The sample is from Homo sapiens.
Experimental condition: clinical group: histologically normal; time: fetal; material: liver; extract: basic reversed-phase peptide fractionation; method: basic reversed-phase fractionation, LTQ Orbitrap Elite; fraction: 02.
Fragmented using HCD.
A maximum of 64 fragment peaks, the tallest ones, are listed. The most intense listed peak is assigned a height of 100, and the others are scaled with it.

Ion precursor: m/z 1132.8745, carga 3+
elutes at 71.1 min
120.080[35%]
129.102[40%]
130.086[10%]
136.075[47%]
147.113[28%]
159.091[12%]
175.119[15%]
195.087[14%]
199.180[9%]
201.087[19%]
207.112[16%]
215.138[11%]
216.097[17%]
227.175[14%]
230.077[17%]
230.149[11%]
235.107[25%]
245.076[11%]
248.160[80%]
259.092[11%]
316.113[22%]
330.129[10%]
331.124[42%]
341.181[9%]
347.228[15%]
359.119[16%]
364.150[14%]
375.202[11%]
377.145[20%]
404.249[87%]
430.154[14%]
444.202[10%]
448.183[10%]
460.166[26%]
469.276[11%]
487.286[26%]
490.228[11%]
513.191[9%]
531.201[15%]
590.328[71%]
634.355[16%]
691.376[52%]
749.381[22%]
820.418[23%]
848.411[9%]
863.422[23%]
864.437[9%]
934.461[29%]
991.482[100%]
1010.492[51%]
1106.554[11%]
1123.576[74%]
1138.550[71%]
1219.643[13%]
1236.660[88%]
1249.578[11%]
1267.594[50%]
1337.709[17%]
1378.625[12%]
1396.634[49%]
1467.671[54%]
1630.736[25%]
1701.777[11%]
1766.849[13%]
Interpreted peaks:
y1: 147.113
y2: 248.160
y3: 347.228
y4: 404.249
y5: 590.328
y6: 691.376
y7: 820.418
y8: 934.461
y9: 991.482
y10: 1138.550
y11: 1267.594
y12: 1396.634
y13: 1467.671
y14: 1630.736
y15: 1701.777
b5: 487.286
b6: 634.355
b7: 749.381
b8: 863.422
b9: 1010.492
b10: 1123.576
b11: 1236.660
b12: 1337.709
b15 2+: 848.411
b16: 1766.849
y1-H2O: 129.102
y1-NH3: 130.086
y2-H2O: 230.149
y11-H2O: 1249.578
y12-H2O: 1378.625
b5-H2O: 469.276
b10-NH3: 1106.554
b11-NH3: 1219.643
int(LI-CO): 199.180
int(EA): 201.087
int(AY-CO): 207.112
int(TI): 215.138
int(TN): 216.097
int(LI): 227.175
int(DN): 230.077
int(AY): 235.107
int(DE): 245.076
int(EE): 259.092
int(DEA): 316.113
int(AEE): 330.129
int(TND): 331.124
int(NDE): 359.119
int(EAY): 364.150
int(NFL): 375.202
int(FDN): 377.145
int(NDEA): 430.154
int(EFGN): 448.183
int(TNDE): 460.166
int(IFDN): 490.228
Imm-F: 120.080
Imm-Y: 136.075
Imm-W: 159.091
Proposed peptides: {"KSGTIFDNFLITNDEAYAEEFGNETWGVTK": "firm"}
Modifications: none | Formula: C153H222N36O52 | Calculated monoisotopic mass: 3395.5834 Da | Precursor mass error: +5.4 ppm | Matched intensity: 95% | From protein: Calreticulin (CALR, P27797) | Position in protein: 322-351 | Order not shown by the fragments: K1-I5, N13-E15